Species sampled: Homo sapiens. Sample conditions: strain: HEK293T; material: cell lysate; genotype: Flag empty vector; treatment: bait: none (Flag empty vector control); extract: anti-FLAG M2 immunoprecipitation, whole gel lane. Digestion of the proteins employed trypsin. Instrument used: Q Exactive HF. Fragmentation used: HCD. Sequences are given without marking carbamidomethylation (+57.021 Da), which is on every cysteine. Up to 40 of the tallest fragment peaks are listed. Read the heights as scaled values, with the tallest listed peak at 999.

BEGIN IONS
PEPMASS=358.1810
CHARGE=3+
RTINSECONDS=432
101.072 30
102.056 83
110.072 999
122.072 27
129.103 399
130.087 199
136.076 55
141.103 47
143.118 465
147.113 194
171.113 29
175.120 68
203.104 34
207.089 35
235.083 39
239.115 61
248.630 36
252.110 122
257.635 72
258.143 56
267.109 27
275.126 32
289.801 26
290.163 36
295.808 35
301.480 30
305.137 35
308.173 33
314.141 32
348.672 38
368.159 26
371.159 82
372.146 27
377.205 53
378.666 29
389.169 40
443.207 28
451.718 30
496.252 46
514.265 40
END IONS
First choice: GLHNHHTEK
Confidence in the match: very high
Molecular formula: C45H69N17O14
Calculated monoisotopic mass: 1071.5210 Da
Share of listed intensity explained: 83%
Bond coverage: 5 of 8
Termini: one end was not made by the enzyme
Residues the ladder does not order: G1-L2, N4-H5, T7-E8
Fragment assignments: {"102.056": "Imm-E", "110.072": "Imm-H", "129.103": "y1-H2O", "130.087": "y1-NH3", "143.118": "a2", "147.113": "y1", "171.113": "b2", "239.115": "internal HT", "248.630": "y4-H2O++", "252.110": "internal HN", "257.635": "y4++", "258.143": "y2-H2O", "275.126": "internal HH", "290.163": "b3-H2O", "301.480": "y7+++", "308.173": "b3", "348.672": "b6++", "368.159": "internal HTE", "377.205": "y3", "389.169": "internal HNH", "443.207": "y7-NH3++", "451.718": "y7++", "496.252": "y4-H2O", "514.265": "y4"}